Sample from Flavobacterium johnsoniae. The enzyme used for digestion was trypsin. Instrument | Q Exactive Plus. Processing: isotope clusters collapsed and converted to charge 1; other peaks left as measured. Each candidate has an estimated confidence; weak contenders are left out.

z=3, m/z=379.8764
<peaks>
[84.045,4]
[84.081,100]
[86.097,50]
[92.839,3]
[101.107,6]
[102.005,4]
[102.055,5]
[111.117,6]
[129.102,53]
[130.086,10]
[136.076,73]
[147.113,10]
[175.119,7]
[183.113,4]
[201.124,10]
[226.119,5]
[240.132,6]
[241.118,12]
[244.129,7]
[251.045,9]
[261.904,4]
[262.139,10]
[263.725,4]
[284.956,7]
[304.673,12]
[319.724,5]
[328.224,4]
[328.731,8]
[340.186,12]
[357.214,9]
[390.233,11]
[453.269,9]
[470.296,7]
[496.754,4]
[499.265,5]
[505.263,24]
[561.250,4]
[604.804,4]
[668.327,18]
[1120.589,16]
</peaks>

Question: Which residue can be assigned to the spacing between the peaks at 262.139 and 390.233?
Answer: Between the peaks lies a gap of 128.094, matching lysine (K), for which the residue mass is 128.095.

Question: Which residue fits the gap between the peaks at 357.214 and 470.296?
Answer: Here the gap is 113.082, a match for leucine or isoleucine (L/I) with its residue mass of 113.084.

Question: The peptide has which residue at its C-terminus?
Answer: K, lysine.

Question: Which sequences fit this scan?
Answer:
#1 KEVLYDKDK | 99%

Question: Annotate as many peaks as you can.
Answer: 84.045 is imm(E-H2O); 84.081 is imm(K-NH3); 86.097 is imm(L/I); 101.107 is a1; 102.055 is imm(E); 129.102 is y1-H2O; 130.086 is y1-NH3; 136.076 is imm(Y); 147.113 is y1; 240.132 is b2-H2O; 241.118 is b2-NH3; 244.129 is y2-H2O; 262.139 is y2; 340.186 is b3-NH3; 357.214 is b3; 390.233 is y3; 453.269 is b4-NH3; 470.296 is b4; 496.754 is y8-NH3^2; 505.263 is y4; 668.327 is y5

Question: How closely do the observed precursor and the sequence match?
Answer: The mass error is -0.3 ppm, as the calculated m/z is 379.8765.

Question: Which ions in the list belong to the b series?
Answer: b3 and b4.

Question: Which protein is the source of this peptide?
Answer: Tail-specific protease (BKM63_08145, A0A1J7CML4), residues 454 to 462 (shared; other genes: 1).

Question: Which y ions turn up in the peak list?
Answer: y1, y2, y3, y4 and y5.